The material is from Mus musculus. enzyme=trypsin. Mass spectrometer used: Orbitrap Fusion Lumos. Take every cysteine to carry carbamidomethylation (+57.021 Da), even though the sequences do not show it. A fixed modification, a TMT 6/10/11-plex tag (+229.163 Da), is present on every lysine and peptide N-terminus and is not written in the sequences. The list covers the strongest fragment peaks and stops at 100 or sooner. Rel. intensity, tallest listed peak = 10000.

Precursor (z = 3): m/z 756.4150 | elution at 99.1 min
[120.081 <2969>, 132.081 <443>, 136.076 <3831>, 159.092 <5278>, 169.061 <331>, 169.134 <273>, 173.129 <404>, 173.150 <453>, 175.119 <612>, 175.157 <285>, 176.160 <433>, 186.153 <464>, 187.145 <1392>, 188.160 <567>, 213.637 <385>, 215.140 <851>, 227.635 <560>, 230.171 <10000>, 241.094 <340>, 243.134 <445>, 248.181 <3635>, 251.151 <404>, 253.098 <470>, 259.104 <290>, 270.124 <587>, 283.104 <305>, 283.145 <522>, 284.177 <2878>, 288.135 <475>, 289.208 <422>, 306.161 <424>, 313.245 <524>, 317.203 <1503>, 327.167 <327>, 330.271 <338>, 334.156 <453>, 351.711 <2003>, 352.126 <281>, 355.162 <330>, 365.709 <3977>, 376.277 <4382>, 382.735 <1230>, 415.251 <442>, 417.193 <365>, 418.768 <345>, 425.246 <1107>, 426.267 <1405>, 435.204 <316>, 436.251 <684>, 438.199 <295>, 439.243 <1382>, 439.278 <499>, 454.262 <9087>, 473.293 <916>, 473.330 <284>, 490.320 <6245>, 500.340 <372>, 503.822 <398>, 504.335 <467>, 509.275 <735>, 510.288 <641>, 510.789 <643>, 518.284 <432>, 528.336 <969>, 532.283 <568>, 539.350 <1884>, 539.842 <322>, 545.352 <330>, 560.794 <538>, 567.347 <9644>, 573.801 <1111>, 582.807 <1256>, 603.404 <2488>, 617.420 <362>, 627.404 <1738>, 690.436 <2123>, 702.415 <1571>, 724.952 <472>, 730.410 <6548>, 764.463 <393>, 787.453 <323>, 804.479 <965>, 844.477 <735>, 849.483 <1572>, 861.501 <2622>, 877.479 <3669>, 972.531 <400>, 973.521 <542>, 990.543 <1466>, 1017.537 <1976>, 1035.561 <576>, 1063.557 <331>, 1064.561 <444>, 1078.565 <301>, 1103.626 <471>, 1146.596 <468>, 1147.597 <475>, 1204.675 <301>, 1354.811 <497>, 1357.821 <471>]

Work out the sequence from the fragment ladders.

With a charge of 3+, the precursor at m/z 756.4150 amounts to 2266.223 Da as a neutral molecule.

With water plus a proton (19.018) as the starting point, the y ladder from the C-terminus reads:
y1 376.277: +357.259 = K(+229.16)
y2 490.320: +114.043 = N
y3 603.404: +113.084 = L/I
y4 690.436: +87.032 = S
y5 804.479: +114.043 = N
y6 861.501: +57.022 = G
y7 990.543: +129.042 = E
y8 1103.626: +113.083 = L/I
y9 1204.675: +101.049 = T
How far from the last y ion to MH+? 1062.56 = an open gap

b ladder (N-terminus first), start = proton (1.007):
b1 317.203: +316.196 = S with the terminal +229.16
b2 454.262: +137.059 = H
b3 567.347: +113.085 = L/I
b4 730.410: +163.063 = Y
b5 877.479: +147.069 = F
b6 1063.557: +186.078 = W

The peptide assignment is SHLYFWTLEGNSLNK, for which the calculated mass is 2266.215 Da. These steps cannot tell L from I.

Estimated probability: 99%
Ions assigned:
imm(F): 120.081
imm(Y): 136.076
imm(W): 159.092
int TL-CO: 187.145
int TL: 215.140
b2++: 227.635
tag ion: 230.171
int GNS-H2O: 241.094
int LE: 243.134
int HL: 251.151
int GNS: 259.104
int WT-H2O: 270.124
b3++: 284.177
int WT: 288.135
a1: 289.208
int FW-CO: 306.161
b1: 317.203
int FW: 334.156
b4++: 365.709
y1: 376.277
int FWT-H2O: 417.193
a2: 426.267
int FWT: 435.204
b2-H2O: 436.251
b5++: 439.243
b2: 454.262
y2-NH3: 473.293
y2: 490.320
b6++: 532.283
a3: 539.350
b3: 567.347
b7-H2O++: 573.801
b7++: 582.807
y3: 603.404
y4: 690.436
a4: 702.415
b4: 730.410
y5-NH3: 787.453
y5: 804.479
y6-NH3: 844.477
a5: 849.483
y6: 861.501
b5: 877.479
y7-H2O: 972.531
y7-NH3: 973.521
y7: 990.543
a6: 1035.561
b6: 1063.557
y8: 1103.626
b7-H2O: 1146.596
b7-H2O M+1: 1147.597
y9: 1204.675